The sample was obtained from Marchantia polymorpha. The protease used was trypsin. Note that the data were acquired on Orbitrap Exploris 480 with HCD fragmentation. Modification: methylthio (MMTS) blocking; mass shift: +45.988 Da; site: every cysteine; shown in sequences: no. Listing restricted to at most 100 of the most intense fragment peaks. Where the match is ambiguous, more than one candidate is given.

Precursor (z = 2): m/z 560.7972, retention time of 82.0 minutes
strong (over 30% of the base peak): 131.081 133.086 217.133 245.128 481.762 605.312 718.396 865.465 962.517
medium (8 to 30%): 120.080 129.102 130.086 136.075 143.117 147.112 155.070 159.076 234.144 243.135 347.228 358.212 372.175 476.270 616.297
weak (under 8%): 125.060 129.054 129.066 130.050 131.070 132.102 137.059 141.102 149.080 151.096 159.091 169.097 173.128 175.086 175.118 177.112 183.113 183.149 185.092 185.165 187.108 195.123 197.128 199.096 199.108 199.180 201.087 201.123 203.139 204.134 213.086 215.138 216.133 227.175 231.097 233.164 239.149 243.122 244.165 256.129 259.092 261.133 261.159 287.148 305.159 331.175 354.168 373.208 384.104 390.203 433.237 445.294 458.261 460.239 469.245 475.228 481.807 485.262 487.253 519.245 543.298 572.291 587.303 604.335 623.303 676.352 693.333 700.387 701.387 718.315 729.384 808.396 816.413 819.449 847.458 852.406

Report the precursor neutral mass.
1119.580 Da; that is (m/z − 1.00728) times 2.

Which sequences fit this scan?
SAPFLEELSK (prob. 99%)

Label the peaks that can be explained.
imm. F 120.080, y1-H2O 129.102, y1-NH3 130.086, a2 131.081, int AP-CO 141.102, y1 147.112, b2 159.076, int AP 169.097, int LS-CO 173.128, int LS-H2O 183.113, int LS 201.123, int LE-CO 215.138, y2-H2O 216.133, int PF-CO 217.133, int EE-CO 231.097, int FL-CO 233.164, y2 234.144, int LE 243.135, int PF 245.128, b3 256.129, int EE 259.092, int FL 261.159, y3 347.228, int LEE-H2O 354.168, int PFL 358.212, int LEE 372.175, int FLE 390.203, y7²⁺ 433.237, y4-H2O 458.261, y4 476.270, y8²⁺ 481.762, int LEEL 485.262, int PFLE 487.253, int FLEE 519.245, y5-H2O 587.303, y5 605.312, int PFLEE 616.297, y6-H2O 700.387, y6 718.396, int PFLEEL 729.384, y7-H2O 847.458, y7 865.465, y8 962.517

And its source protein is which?
Histidine kinase/HSP90-like ATPase domain-containing protein (AXG93_1217s1120, A0A176VSW0), residues 601 to 610 (not unique: other genes encoding it, 1).